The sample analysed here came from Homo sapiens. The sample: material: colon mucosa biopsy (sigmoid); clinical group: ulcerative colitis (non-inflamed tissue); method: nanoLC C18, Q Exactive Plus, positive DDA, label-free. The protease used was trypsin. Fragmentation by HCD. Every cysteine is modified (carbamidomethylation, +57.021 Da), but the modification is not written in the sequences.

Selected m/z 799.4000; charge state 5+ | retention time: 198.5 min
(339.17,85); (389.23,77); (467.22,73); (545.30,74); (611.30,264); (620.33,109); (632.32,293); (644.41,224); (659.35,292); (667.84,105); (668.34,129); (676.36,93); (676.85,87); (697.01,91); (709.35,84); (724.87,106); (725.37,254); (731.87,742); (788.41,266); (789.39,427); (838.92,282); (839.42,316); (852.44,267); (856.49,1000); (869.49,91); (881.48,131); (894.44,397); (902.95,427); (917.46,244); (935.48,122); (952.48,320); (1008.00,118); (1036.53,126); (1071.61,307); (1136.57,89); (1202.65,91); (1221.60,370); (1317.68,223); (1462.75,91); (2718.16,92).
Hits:
#1 VHEEEIRELQAQLQEQQ[Deamidated]VQVEMDMSKPDLTAALR (long shot)
#2 VHEEEIRELQAQLQEQ[Deamidated]QVQVEMDMSKPDLTAALR (long shot)
#3 VHEEEIRELQAQLQEQQVQVEMDMSKPDLTAALR selected as M+1 (long shot)
#4 VHEEEIRELQAQLQ[Deamidated]EQQVQVEMDMSKPDLTAALR (long shot)
From protein: Desmin (DES, P17661) | Observed mass: 3991.964 Da
Explained peaks (top candidate):
(339.17,85) = ?; (389.23,77) = ?; (467.22,73) = ?; (545.30,74) = ?; (611.30,264) = ?; (620.33,109) = ?; (632.32,293) = b10^2; (644.41,224) = y6; (659.35,292) = y12^2; (667.84,105) = b11^2; (668.34,129) = b11^2 isotope; (676.36,93) = ?; (676.85,87) = ?; (697.01,91) = ?; (709.35,84) = ?; (724.87,106) = y13^2; (725.37,254) = ?; (731.87,742) = b12^2; (788.41,266) = b13^2; (789.39,427) = y14^2; (838.92,282) = y15^2; (839.42,316) = y15^2 isotope; (852.44,267) = b14^2; (856.49,1000) = y8; (869.49,91) = ?; (881.48,131) = ?; (894.44,397) = y16-NH3^2; (902.95,427) = y16^2; (917.46,244) = ?; (935.48,122) = ?; (952.48,320) = y17^2; (1008.00,118) = y18-H2O^2; (1036.53,126) = b17-H2O^2; (1071.61,307) = y10; (1136.57,89) = y20-H2O^2; (1202.65,91) = y11; (1221.60,370) = ?; (1317.68,223) = y12; (1462.75,91) = b12; (2718.16,92) = ?.